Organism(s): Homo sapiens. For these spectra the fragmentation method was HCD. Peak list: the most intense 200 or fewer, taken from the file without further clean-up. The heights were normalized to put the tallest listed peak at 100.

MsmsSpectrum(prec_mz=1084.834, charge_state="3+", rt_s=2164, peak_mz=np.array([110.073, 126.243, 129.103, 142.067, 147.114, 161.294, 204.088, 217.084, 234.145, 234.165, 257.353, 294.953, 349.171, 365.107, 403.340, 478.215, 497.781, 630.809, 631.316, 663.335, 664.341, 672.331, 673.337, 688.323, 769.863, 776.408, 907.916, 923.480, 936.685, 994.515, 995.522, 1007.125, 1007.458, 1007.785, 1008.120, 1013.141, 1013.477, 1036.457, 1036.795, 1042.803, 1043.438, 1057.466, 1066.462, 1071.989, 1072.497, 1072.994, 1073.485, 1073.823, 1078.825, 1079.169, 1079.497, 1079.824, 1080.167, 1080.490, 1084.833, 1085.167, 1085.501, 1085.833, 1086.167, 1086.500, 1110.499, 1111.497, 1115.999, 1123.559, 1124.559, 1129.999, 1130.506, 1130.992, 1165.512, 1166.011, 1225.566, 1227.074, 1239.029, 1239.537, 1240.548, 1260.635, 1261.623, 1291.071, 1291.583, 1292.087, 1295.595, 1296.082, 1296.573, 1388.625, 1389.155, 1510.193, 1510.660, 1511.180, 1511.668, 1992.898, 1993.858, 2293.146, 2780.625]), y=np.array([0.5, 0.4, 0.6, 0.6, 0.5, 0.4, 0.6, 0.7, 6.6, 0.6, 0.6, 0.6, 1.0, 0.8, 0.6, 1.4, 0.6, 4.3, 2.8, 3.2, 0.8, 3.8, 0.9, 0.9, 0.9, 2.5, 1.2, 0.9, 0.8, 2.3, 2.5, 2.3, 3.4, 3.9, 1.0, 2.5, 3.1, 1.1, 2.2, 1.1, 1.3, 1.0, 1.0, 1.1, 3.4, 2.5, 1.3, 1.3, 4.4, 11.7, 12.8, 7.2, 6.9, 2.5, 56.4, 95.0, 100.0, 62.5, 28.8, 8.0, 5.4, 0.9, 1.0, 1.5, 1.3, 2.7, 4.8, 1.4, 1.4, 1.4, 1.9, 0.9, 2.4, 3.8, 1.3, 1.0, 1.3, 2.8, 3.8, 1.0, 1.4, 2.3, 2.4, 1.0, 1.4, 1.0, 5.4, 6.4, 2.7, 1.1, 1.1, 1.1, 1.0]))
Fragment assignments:
- y(1) +K, 147.114
- y(2) +S, 234.145
- y(3) +D, 349.171
- y(4) +E, 478.215
- y(6) +GK, 663.335
- y(7) +L, 776.408
- y(8) +F, 923.480
- y(9) +A, 994.515
- y(10) +E, 1123.559
- y(11) +H, 1260.635
- y(11)++, 630.809
- y(12)++ +D, 688.323
- y(13)++ +Y, 769.863
- y(18)++, 1071.989
- y(22)++, 1291.071
- b(2) +SE, 217.084
- b(6), 672.331
- b(10), 1110.499
- b(19)++, 1129.999
- b(20)++ +A, 1165.512
- b(21)++ +F, 1239.029
- b(22)++ +L, 1295.595
- b(26)++, 1510.193
- y(1)-H2O, 129.103
- parent-H2O+++, 1078.825
- parent-NH3+++, 1079.169
- parent+++, 1084.833
- immonium H, 110.073
- y(11)++ isotope, 631.316
- y(6) isotope, 664.341
- b(6) isotope, 673.337
- y(9) isotope, 995.522
- parent-NH3+++ isotope, 1079.497
- parent-NH3+++ 2nd isotope, 1079.824
- parent-NH3+++ 3rd isotope, 1080.167
- parent+++ isotope, 1085.167
- parent+++ 2nd isotope, 1085.501
- parent+++ 3rd isotope, 1085.833
- b(10) isotope, 1111.497
- y(10) isotope, 1124.559
- b(19)++ isotope, 1130.506
- b(20)++ isotope, 1166.011
- b(21)++ isotope, 1239.537
- y(22)++ isotope, 1291.583
- y(22)++ 2nd isotope, 1292.087
Sequence: SELGERPPEDNQSFQYDHEAFLGKEDSK, probability 0.99
PTMs: none | Chemical formula: C140H206N38O52 | Backbone bonds with an ion: 15 of 27 | Source protein: Reticulocalbin-1 (RCN1, Q15293) | Protein positions: 43-70 | Observed mass: 3251.480 Da | Residues the ladder does not order: S1-E2, L3-R6, P7-D10, N11-Q15, G23-K24